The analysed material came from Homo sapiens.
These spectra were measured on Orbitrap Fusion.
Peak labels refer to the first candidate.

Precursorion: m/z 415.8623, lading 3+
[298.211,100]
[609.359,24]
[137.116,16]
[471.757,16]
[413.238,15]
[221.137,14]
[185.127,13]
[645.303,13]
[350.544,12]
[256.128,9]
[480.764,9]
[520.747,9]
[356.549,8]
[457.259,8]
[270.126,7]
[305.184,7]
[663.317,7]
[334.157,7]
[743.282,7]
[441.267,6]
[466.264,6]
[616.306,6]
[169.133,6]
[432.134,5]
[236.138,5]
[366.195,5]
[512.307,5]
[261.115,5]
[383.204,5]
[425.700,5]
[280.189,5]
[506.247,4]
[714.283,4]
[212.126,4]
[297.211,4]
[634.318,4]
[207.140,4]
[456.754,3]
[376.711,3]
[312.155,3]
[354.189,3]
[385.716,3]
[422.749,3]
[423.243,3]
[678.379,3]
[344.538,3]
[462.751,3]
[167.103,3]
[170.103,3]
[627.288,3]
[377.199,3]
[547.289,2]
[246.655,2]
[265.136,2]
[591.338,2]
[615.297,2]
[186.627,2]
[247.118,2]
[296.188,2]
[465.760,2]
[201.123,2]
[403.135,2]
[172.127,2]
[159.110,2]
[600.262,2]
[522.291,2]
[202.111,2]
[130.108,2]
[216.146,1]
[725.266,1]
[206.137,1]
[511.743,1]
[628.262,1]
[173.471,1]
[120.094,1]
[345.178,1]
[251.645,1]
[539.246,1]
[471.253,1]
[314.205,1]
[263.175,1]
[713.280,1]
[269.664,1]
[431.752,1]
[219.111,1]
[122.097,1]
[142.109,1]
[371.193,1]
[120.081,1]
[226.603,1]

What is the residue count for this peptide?
The peptide has 9 residues.

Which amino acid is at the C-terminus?
R, arginine.

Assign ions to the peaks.
185.127,y1
186.627,b3-98^2
206.137,b2-98
270.126,b4-98^2
298.211,y2
305.184,y5^2
312.155,PVD internal
383.204,parent-98^3
413.238,y3
422.749,y7-98^2
423.243,y7-98^2 iso1
425.700,b7-98^2
506.247,y8-98^2
512.307,y4
539.246,b4-98
609.359,y5
678.379,y6-98

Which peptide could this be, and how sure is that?
K(+8.01)S(+79.97)R(+10.01)S(+79.97)PVDLR(+10.01)
Match probability: 0.99